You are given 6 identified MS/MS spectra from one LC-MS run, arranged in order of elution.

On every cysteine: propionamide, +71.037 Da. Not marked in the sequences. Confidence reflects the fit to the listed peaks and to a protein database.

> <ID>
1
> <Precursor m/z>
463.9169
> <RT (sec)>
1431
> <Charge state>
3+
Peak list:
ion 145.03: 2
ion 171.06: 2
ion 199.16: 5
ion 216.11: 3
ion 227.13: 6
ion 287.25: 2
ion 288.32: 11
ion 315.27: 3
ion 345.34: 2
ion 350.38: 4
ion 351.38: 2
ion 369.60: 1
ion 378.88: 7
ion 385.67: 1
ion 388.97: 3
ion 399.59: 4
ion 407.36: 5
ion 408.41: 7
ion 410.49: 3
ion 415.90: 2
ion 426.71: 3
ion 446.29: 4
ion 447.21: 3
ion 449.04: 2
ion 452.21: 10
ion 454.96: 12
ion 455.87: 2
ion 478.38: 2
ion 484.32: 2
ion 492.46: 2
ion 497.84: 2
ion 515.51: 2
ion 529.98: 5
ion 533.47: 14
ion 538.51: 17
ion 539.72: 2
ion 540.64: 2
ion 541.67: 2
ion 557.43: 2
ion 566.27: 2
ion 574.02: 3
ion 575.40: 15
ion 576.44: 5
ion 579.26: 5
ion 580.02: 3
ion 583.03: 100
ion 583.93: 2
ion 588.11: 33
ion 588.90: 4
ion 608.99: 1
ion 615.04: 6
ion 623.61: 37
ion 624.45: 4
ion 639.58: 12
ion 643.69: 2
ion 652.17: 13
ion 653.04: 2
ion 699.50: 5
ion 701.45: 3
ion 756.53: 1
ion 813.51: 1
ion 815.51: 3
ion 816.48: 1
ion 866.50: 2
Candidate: SGAVKEENPAFIK (confident)
Modified residues: none | Cleavages seen: 7 of 12
Identified fragments:
| m/z | ion |
|---|---|
| 407.36 | y3 |
| 575.40 | y5 |
| 288.32 | y5^2 |
| 538.51 | y9^2 |
| 588.11 | y10^2 |
| 623.61 | y11^2 |
| 652.17 | y12^2 |
| 216.11 | b3 |
| 315.27 | b4 |
| 701.45 | b7 |
| 815.51 | b8 |
| 408.41 | b8^2 |
| 576.44 | y5 13C |
| 816.48 | b8 13C |

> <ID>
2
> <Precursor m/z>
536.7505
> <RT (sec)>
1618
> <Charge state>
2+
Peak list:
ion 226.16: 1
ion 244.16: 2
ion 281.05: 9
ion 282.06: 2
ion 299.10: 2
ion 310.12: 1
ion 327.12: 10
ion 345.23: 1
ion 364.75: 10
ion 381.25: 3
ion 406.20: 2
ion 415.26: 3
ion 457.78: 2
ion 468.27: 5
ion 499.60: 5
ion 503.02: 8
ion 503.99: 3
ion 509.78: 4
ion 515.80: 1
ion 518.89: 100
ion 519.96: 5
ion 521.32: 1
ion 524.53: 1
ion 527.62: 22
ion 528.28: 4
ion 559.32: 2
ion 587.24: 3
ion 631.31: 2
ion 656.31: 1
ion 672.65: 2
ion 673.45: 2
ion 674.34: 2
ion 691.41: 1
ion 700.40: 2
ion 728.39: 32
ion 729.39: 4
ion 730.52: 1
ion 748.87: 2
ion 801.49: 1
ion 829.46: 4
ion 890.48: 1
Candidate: ENTPYSSFK (confident)
Modified residues: none | Cleavages seen: 5 of 8
Identified fragments:
| m/z | ion |
|---|---|
| 381.25 | y3 |
| 468.27 | y4 |
| 631.31 | y5 |
| 728.39 | y6 |
| 364.75 | y6^2 |
| 829.46 | y7 |
| 415.26 | y7^2 |
| 406.20 | y7-H2O^2 |
| 327.12 | b3-H2O |
| 587.24 | b5-H2O |
| 527.62 | prec-H2O^2 |
| 729.39 | y6 13C |

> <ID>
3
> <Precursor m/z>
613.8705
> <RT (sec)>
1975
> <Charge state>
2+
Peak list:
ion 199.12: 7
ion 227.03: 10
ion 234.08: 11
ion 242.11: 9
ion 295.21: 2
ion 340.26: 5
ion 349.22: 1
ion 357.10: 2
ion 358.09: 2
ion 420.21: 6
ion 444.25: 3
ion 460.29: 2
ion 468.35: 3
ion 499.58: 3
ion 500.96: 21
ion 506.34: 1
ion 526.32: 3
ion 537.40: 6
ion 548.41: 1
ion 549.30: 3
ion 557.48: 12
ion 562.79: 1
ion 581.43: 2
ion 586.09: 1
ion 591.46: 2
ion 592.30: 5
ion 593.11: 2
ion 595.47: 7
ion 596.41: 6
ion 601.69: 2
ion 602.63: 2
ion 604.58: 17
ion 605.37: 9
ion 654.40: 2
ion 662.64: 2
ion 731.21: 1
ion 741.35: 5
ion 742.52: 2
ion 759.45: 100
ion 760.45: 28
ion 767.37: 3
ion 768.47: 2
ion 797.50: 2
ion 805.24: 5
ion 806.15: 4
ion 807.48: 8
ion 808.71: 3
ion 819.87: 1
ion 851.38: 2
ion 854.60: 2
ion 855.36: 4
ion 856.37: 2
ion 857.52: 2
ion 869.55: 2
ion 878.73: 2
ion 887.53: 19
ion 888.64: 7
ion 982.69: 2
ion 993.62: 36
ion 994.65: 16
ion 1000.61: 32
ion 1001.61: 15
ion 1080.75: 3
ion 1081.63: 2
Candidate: IILKPLEADSK (confident)
Modified residues: none | Cleavages seen: 9 of 10
Identified fragments:
| m/z | ion |
|---|---|
| 234.08 | y2 |
| 349.22 | y3 |
| 420.21 | y4 |
| 549.30 | y5 |
| 759.45 | y7 |
| 887.53 | y8 |
| 444.25 | y8^2 |
| 1000.61 | y9 |
| 500.96 | y9^2 |
| 557.48 | y10^2 |
| 227.03 | b2 |
| 340.26 | b3 |
| 468.35 | b4 |
| 807.48 | b7 |
| 993.62 | b9 |
| 1080.75 | b10 |
| 741.35 | y7-H2O |
| 982.69 | y9-H2O |
| 199.12 | a2 |
| 537.40 | a5 |
| 604.58 | prec-H2O^2 |
| 742.52 | y7-H2O 13C |
| 760.45 | y7 13C |
| 888.64 | y8 13C |
| 994.65 | b9 13C |
| 1001.61 | y9 13C |
| 1081.63 | b10 13C |

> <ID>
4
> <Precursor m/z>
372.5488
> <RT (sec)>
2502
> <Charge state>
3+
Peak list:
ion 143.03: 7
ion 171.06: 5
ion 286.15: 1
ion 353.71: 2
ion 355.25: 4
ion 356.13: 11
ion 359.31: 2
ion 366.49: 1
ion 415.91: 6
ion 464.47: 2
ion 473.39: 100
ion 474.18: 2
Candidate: GLDLEEALKK (fairly confident)
Modified residues: none | Cleavages seen: 2 of 9
Identified fragments:
| m/z | ion |
|---|---|
| 415.91 | y7^2 |
| 473.39 | y8^2 |
| 171.06 | b2 |
| 286.15 | b3 |
| 143.03 | a2 |
| 356.13 | b7-H2O^2 or b7-NH3^2 |

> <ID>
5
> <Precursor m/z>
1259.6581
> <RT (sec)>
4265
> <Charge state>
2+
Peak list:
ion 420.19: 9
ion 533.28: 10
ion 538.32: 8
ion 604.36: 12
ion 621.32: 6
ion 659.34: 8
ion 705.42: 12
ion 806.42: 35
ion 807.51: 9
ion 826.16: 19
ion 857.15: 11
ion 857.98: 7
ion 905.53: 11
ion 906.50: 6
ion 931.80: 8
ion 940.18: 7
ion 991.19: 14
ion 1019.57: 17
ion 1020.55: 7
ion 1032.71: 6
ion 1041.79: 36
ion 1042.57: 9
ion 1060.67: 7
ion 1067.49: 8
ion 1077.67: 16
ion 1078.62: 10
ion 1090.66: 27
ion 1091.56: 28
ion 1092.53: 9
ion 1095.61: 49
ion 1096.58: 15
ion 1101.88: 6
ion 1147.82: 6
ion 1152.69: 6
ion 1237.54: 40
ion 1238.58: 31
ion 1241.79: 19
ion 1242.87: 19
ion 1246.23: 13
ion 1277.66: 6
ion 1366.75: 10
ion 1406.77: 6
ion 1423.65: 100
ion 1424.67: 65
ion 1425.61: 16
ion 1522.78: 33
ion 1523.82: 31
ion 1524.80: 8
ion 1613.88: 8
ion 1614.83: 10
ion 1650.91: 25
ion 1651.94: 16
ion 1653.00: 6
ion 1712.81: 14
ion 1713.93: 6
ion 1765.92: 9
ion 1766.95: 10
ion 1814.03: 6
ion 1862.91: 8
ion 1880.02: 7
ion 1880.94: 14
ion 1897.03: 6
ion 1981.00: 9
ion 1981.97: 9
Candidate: [Gln->pyro-Glu]-QILVTTNDKVGEFANVTTALSDAK (confident)
Modified residues: cyclisation to pyroglutamate on the N-terminus | Cleavages seen: 18 of 23
Identified fragments:
| m/z | ion |
|---|---|
| 420.19 | y4 |
| 533.28 | y5 |
| 604.36 | y6 |
| 705.42 | y7 |
| 806.42 | y8 |
| 905.53 | y9 |
| 1019.57 | y10 |
| 1090.66 | y11 |
| 1237.54 | y12 |
| 1366.75 | y13 |
| 1423.65 | y14 |
| 1522.78 | y15 |
| 1650.91 | y16 |
| 826.16 | y16^2 |
| 1765.92 | y17 |
| 1880.02 | y18 |
| 1981.00 | y19 |
| 991.19 | y19^2 |
| 1041.79 | y20^2 |
| 1147.82 | y22^2 |
| 538.32 | b5 |
| 1095.61 | b10 |
| 1152.69 | b11 |
| 1613.88 | b15 |
| 1712.81 | b16 |
| 857.15 | b16^2 |
| 1814.03 | b17 |
| 1406.77 | y14-NH3 |
| 1862.91 | y18-NH3 |
| 1032.71 | y20-H2O^2 |
| 621.32 | b6-H2O |
| 1077.67 | b10-H2O |
| 1897.03 | b18-H2O |
| 1067.49 | a10 |
| 807.51 | y8 13C |
| 906.50 | y9 13C |
| 1020.55 | y10 13C |
| 1096.58 | b10 13C |
| 1238.58 | y12 13C |
| 1424.67 | y14 13C |
| 1523.82 | y15 13C |
| 1614.83 | b15 13C |
| 1651.94 | y16 13C |
| 1713.93 | b16 13C |
| 1766.95 | y17 13C |
| 1981.97 | y19 13C |

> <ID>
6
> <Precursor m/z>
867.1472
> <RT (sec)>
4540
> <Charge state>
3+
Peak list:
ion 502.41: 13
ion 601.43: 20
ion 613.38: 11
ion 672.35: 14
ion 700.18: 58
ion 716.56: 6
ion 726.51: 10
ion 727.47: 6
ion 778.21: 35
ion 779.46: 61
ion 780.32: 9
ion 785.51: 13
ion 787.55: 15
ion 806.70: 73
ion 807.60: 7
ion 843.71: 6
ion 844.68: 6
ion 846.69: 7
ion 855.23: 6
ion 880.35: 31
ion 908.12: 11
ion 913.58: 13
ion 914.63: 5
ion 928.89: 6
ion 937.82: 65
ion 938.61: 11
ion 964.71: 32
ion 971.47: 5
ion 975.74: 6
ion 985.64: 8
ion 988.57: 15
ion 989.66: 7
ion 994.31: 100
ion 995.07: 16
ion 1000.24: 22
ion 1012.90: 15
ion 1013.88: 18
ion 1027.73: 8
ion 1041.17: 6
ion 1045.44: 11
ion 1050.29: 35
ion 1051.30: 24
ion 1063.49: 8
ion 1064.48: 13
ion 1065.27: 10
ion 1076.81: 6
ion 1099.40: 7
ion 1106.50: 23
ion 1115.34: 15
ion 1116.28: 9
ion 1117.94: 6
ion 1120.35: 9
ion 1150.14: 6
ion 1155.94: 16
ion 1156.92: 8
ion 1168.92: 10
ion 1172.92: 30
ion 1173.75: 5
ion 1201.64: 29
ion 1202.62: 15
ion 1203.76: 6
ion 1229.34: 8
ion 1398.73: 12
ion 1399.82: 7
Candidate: AALDEIIDFGRPQFIQLAVLVDR (confident)
Modified residues: none | Cleavages seen: 16 of 22
Identified fragments:
| m/z | ion |
|---|---|
| 502.41 | y4 |
| 601.43 | y5 |
| 672.35 | y6 |
| 785.51 | y7 |
| 913.58 | y8 |
| 700.18 | y12^2 |
| 778.21 | y13^2 |
| 806.70 | y14^2 |
| 880.35 | y15^2 |
| 937.82 | y16^2 |
| 994.31 | y17^2 |
| 1115.34 | y19^2 |
| 1172.92 | y20^2 |
| 1229.34 | y21^2 |
| 613.38 | b6 |
| 726.51 | b7 |
| 988.57 | b9 |
| 1045.44 | b10 |
| 1201.64 | b11 |
| 787.55 | b14^2 |
| 908.12 | b16^2 |
| 964.71 | b17^2 |
| 1000.24 | b18^2 |
| 1155.94 | b21^2 |
| 1398.73 | y12 or a13 |
| 914.63 | y8 13C |
| 989.66 | b9 13C |
| 1202.62 | b11 13C |

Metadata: Recorded for this sample: run type: fraction series; organism: Methanosaeta and Candidatus Velamenicoccus archaeovorus (enrichment culture); material: cells; medium: methanogenic medium with limonene as carbon source; fraction: gel slice 10. The protease here was trypsin. How were the spectra acquired? On LTQ Orbitrap Velos, using CID. Fragment tolerance: 0.5 m/z.